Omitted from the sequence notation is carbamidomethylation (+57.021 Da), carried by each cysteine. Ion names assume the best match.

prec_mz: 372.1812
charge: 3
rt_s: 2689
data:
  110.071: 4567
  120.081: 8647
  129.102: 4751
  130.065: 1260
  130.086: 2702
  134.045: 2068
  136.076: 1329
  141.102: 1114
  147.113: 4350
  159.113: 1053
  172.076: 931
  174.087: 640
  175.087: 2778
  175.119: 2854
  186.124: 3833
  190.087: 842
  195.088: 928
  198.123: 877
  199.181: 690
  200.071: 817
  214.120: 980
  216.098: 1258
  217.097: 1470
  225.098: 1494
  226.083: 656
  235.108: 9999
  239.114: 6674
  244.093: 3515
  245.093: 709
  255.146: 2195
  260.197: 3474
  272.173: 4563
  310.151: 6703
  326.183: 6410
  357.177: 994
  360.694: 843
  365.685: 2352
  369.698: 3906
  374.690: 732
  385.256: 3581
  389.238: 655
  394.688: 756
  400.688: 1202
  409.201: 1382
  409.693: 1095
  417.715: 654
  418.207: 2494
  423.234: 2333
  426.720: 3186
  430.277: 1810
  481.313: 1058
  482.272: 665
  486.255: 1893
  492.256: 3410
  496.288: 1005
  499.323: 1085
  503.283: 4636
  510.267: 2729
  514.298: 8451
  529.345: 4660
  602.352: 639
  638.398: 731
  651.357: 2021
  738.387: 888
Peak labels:
y1	175.12
y2	272.17
y3	385.26
y4	514.30
y5	651.36
y5(2+)	326.18
y6	738.39
y6(2+)	369.70
y7(2+)	426.72
y2-NH3	255.15
y4-H2O	496.29
y6-H2O(2+)	360.69
y7-H2O(2+)	417.72
y7-NH3(2+)	418.21
b2-H2O	245.09
a2	235.11
int SH	225.10
imm H	110.07
imm F	120.08
Match: DFNSHELPR
Confidence: 99%
Also possible: nothing close
Modifications: none
Error: +1.3 ppm
Explained intensity: 43%
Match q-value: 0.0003
Precursor neutral mass: 1113.522 Da
Probably mixed in: THALSVNELK (3+), giving y1 147.11, b2 239.11, y2 260.20, b3 310.15, y3 389.24, b4 423.23, y4 503.28, b5 510.27, y5 602.35

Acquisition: The peptides come from proteins digested with trypsin. Spectra were recorded on Orbitrap Exploris 480 using HCD fragmentation.